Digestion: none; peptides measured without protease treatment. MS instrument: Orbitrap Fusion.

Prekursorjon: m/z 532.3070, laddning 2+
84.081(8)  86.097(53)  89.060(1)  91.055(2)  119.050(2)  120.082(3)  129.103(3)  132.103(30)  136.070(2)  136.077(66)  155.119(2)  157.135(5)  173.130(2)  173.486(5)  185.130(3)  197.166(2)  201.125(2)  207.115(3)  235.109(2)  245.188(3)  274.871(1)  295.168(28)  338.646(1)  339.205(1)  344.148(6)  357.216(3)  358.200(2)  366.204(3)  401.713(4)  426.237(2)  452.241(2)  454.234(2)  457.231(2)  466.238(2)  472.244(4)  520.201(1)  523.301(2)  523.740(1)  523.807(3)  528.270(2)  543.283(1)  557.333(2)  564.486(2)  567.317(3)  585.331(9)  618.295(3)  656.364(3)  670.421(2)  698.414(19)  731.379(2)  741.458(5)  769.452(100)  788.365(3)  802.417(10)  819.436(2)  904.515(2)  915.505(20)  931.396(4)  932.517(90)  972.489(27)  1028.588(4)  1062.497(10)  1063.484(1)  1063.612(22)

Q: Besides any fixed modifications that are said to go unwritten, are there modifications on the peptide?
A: None to report.

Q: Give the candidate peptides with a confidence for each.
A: KLDDLLAYL
ID confidence: 99%

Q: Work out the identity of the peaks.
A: Imm-K-NH3 at 84.081, Imm-L/I at 86.097, y1 at 132.103, Imm-Y at 136.077, internal LA-CO at 157.135, internal LA at 185.130, internal AY-CO at 207.115, internal AY at 235.109, y2 at 295.168, b3-H2O at 339.205, internal LDD at 344.148, b3 at 357.216, y3 at 366.204, b4-H2O at 454.234, internal LDDL at 457.231, b4 at 472.244, p-H2O^2 at 523.301, a5 at 557.333, b5-H2O at 567.317, b5 at 585.331, a6 at 670.421, b6 at 698.414, a7 at 741.458, b7 at 769.452, a8 at 904.515, b8 at 932.517, p at 1063.612

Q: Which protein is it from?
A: Conserved oligomeric Golgi complex subunit 1 (COG1, Q8WTW3), residues 528 to 536.

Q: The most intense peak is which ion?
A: The ion at m/z 769.452 is b7, corresponding to the first 7 residues (KLDDLLA), charge 1+.

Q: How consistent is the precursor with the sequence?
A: From the calculated m/z, 532.3053, an error of +3.1 ppm follows.